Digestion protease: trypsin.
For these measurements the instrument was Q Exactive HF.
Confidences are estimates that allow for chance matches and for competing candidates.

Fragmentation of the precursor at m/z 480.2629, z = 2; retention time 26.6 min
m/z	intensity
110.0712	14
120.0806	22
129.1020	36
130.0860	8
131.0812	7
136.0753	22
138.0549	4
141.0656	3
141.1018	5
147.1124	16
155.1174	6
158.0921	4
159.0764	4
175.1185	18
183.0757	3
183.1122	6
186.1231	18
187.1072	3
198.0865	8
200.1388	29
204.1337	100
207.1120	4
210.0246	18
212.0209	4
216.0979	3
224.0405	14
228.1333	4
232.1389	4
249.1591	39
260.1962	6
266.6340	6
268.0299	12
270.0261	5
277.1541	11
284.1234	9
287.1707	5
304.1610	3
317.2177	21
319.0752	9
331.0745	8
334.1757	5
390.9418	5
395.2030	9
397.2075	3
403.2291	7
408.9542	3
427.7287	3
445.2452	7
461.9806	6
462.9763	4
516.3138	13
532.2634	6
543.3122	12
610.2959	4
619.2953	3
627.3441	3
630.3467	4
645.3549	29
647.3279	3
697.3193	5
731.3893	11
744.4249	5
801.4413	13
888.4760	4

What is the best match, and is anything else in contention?
ASGVELVER, 0.99

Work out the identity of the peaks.
- a2, 131.0812
- b2-H2O, 141.0656
- y1-NH3, 158.0921
- b2, 159.0764
- y1, 175.1185
- b3-H2O, 198.0865
- b3, 216.0979
- y2, 304.1610
- y3, 403.2291
- y4, 516.3138
- y5-H2O, 627.3441
- y5, 645.3549
- y6, 744.4249
- y7, 801.4413
- y8, 888.4760

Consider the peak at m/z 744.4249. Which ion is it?
What appears at m/z 744.4249 is y6, namely the last 6 residues (VELVER), charge 1+.

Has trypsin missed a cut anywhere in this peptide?
It has none.